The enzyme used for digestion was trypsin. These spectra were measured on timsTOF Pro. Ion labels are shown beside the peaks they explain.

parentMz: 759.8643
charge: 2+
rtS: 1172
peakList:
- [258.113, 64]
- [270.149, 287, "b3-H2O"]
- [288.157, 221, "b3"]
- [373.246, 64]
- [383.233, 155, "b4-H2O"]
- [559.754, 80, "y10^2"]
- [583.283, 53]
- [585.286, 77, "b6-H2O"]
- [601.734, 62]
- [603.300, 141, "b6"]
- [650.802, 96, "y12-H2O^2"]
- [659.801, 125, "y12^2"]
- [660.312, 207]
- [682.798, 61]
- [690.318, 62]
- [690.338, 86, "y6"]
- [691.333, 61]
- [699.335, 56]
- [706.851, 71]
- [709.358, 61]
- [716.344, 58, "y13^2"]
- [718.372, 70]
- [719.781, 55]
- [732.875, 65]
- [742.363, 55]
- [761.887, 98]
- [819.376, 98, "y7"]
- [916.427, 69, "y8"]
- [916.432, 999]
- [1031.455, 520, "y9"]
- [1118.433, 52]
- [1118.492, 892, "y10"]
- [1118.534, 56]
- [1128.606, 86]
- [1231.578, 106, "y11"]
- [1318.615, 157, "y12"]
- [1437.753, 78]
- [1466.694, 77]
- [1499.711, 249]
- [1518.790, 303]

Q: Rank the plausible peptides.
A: SISISDPEDEEGIK (prob. 99%)

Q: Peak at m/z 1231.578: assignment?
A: The signal at m/z 1231.578 corresponds to y11, namely the last 11 residues (ISDPEDEEGIK), charge 1+.

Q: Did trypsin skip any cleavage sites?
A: It has none.

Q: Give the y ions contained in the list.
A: y6, y7, y8, y9, y10, y11, y12 and y13.

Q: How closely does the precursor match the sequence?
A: Against the calculated m/z of 759.8621, the error is +2.9 ppm.